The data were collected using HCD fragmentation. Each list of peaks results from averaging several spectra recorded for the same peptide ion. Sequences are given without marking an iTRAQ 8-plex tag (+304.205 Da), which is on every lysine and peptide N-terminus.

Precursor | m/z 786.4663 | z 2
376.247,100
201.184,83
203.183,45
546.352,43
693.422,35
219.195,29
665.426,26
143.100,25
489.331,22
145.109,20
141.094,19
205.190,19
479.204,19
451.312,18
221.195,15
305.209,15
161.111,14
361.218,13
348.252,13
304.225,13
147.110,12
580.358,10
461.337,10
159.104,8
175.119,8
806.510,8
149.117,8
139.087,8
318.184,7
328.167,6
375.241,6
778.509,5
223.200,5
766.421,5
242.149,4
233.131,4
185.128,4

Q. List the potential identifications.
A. ALGFIADEK (high, 99%)

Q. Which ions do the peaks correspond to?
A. 305.21 (tag ion) | 318.18 (LGF internal) | 348.25 (a1) | 376.25 (b1) | 451.31 (y1) | 461.34 (a2) | 489.33 (b2) | 546.35 (b3) | 580.36 (y2) | 665.43 (a4) | 693.42 (b4) | 766.42 (y4) | 778.51 (a5) | 806.51 (b5)

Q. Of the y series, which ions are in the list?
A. y1, y2 and y4.